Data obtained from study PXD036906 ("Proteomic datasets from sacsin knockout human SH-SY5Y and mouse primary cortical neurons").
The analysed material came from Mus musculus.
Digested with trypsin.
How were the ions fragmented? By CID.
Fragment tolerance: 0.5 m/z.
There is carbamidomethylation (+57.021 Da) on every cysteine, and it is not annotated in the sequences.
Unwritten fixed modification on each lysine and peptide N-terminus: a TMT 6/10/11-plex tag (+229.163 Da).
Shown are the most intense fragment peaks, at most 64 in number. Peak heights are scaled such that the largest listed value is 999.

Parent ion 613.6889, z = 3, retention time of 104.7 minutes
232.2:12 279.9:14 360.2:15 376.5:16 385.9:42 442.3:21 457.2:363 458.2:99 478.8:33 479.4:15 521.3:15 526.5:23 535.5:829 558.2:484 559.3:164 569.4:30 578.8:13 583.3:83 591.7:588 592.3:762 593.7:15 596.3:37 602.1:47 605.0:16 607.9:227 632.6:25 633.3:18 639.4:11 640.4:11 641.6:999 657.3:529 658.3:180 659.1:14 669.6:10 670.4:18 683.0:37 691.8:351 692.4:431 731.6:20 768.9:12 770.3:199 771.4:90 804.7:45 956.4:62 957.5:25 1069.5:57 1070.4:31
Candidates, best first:
- VVLEDGNLLVTPGAGR	0.99
Modified residues: only the fixed ones
Molecular formula: C78[13C]4H140N21[15N]O25
Calculated mass: 1838.0465 Da
Explained intensity: 80%
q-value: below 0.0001
Organism: Mus musculus
Stretches of unproven order: V1-E4, D5-N7, P12-A14, G15-R16
What each peak is: 385.9 [y8++]; 442.3 [y9++]; 457.2 [y5]; 458.2 [y5 M+1]; 478.8 [b7++]; 535.5 [b8++]; 558.2 [y6]; 559.3 [y6 M+1]; 583.3 [b9-H2O++ or b9-NH3++]; 592.3 [b9++]; 607.9 [parent-H2O+++]; 641.6 [b10++]; 657.3 [y7]; 658.3 [y7 M+1]; 670.4 [b4]; 683.0 [b11-H2O++]; 691.8 [b11++]; 770.3 [y8]; 771.4 [y8 M+1]; 804.7 [b14++]; 956.4 [b7]; 957.5 [b7 M+1]; 1069.5 [b8]; 1070.4 [b8 M+1]